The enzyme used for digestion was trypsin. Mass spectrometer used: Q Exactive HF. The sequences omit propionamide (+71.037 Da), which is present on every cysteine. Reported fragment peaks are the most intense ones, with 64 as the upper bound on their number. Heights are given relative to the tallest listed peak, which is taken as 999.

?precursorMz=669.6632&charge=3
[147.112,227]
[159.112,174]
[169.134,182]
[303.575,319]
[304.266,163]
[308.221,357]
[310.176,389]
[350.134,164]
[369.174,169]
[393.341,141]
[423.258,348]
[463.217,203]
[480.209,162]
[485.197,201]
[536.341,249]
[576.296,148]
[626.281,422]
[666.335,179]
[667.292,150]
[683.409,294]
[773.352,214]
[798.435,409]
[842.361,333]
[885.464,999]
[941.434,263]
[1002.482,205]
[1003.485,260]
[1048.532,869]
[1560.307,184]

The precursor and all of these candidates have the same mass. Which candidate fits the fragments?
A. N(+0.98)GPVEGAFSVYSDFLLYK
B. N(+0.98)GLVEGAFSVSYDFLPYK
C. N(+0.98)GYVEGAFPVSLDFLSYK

A (N(+0.98)GPVEGAFSVYSDFLLYK).

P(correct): 98%
Fragment ions:
m/z 885.464: y7
m/z 1048.532: y8
m/z 626.281: b7
m/z 798.435: y6
m/z 310.176: y2
m/z 423.258: y3
m/z 842.361: b9-H2O
m/z 683.409: y5
m/z 941.434: b10-H2O
m/z 536.341: y4
m/z 147.112: y1
m/z 773.352: b8
m/z 463.217: int. SDFL
m/z 369.174: b4
m/z 350.134: int. SDF
m/z 480.209: b5-H2O